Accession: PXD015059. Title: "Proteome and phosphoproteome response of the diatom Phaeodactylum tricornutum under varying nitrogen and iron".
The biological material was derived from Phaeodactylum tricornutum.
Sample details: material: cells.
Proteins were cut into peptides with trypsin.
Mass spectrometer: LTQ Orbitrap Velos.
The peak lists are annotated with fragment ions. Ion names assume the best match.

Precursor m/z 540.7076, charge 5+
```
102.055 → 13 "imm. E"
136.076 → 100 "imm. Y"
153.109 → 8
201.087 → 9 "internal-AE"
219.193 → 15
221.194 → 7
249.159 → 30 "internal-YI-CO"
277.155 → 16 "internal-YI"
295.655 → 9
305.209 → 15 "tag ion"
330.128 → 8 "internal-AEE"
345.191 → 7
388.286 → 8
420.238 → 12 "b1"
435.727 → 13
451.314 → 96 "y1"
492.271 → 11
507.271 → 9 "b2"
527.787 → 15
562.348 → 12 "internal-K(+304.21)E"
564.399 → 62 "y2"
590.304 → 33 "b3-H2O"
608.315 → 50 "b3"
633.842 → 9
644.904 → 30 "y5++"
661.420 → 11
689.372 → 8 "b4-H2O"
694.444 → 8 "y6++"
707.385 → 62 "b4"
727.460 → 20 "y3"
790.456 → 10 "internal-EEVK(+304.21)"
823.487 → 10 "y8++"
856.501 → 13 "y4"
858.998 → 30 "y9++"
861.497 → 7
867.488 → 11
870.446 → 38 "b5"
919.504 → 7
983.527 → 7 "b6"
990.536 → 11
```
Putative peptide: (+304.21)-DSTVYIAEEVK(+304.21)EYLK(+304.21), probability 99%
Monoisotopic mass: 2698.5197 Da
Precursor error: -6.7 ppm
Intensity explained: 82%
Bonds covered: 13 of 14
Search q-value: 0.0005
Precursor neutral mass: 2698.502 Da